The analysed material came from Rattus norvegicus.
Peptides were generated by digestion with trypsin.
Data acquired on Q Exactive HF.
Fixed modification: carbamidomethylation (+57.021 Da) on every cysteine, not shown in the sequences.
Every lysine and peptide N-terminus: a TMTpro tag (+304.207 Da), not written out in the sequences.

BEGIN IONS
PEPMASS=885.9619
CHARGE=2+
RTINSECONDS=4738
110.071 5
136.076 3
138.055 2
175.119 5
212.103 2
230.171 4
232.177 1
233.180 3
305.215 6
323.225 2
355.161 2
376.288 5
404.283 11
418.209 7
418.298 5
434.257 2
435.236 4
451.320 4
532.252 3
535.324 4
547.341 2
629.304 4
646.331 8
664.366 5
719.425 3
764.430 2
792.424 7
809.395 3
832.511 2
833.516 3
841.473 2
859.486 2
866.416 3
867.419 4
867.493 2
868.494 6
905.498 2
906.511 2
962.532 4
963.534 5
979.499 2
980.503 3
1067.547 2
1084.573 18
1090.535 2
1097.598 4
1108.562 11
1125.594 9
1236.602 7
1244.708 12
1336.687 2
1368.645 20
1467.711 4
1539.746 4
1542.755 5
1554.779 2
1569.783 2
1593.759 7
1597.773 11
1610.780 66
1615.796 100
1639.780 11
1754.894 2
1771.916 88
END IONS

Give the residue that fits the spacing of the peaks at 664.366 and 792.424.
Delta = 128.058; match: glutamine (Q) (residue mass 128.059).

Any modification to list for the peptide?
None.

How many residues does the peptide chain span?
Number of residues: 12.

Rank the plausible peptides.
VMEQLGYPNPYR, secure

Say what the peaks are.
136.076 (immonium Y), 175.119 (y_1+), 305.215 (tag ion), 376.288 (a_1+), 404.283 (b_1+), 418.209 (y_3-NH3+), 435.236 (y_3+), 532.252 (y_4-NH3+), 535.324 (b_2+), 629.304 (y_5-NH3+), 646.331 (y_5+), 664.366 (b_3+), 764.430 (a_4+), 792.424 (b_4+), 809.395 (y_6+), 866.416 (y_7+), 962.532 (b_6+), 963.534 (b_6+ 13C), 979.499 (y_8+), 1090.535 (y_9-NH3+), 1097.598 (a_7+), 1108.562 (b_7-NH3+), 1125.594 (b_7+), 1236.602 (y_10+), 1336.687 (b_9+)

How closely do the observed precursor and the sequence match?
The error is -0.2 ppm, given a calculated m/z of 885.9620.

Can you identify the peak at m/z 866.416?
m/z 866.416 corresponds to y_7+, i.e. the last 7 residues (GYPNPYR), charge 1+.

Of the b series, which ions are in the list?
b1, b2, b3, b4, b6, b7 and b9.